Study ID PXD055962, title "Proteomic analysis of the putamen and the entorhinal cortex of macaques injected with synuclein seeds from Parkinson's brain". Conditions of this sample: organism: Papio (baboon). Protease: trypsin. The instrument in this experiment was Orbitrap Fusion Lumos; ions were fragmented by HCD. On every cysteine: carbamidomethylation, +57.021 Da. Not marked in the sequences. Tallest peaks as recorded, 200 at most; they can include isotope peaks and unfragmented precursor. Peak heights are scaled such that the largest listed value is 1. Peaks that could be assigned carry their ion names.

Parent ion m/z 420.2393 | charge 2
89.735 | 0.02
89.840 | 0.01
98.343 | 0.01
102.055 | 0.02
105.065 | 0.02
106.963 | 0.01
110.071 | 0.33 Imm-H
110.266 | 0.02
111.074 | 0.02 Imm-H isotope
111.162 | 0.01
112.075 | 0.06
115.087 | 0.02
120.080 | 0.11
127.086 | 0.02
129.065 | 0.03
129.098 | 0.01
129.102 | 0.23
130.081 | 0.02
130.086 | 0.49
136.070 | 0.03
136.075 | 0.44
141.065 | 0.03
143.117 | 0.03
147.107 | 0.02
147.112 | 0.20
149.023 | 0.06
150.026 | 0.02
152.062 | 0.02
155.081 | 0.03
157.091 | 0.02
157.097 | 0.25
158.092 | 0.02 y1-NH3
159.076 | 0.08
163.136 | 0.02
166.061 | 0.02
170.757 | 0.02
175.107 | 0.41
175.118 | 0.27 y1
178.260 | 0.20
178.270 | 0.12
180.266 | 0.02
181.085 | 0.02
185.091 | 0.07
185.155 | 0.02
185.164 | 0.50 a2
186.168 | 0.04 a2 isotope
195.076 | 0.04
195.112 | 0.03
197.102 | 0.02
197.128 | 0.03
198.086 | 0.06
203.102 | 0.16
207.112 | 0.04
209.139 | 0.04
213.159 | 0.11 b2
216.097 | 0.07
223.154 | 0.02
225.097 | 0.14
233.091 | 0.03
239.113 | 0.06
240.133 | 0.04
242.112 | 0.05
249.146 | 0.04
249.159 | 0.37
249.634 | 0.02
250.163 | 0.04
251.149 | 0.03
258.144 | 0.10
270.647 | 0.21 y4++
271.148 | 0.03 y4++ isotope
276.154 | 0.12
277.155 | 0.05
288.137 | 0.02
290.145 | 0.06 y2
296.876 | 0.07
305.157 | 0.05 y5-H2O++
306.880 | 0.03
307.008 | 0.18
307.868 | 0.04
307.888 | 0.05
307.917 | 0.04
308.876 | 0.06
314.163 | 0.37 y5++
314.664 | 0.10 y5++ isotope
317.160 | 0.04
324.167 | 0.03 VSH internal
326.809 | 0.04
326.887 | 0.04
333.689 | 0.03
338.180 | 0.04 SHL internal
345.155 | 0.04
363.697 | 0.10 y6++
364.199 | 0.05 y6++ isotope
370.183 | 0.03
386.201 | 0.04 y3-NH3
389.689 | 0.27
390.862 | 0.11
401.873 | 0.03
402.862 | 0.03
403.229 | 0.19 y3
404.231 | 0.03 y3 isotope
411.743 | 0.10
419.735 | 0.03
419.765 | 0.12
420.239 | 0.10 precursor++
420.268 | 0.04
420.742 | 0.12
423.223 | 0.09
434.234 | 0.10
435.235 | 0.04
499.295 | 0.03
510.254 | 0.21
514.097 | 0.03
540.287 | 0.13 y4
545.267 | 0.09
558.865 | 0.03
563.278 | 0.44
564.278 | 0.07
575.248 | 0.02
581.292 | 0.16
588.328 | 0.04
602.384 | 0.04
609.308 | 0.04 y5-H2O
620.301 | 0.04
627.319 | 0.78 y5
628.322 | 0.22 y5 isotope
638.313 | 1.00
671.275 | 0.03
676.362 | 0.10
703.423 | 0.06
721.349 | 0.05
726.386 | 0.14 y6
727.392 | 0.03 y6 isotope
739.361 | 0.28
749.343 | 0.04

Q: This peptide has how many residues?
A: Residues: 7.

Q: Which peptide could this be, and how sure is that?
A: LVSHLDR
Conf.: very high
Could also be: n/a

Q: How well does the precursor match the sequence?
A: Calculation gives m/z 420.2403, hence an error of -2.4 ppm.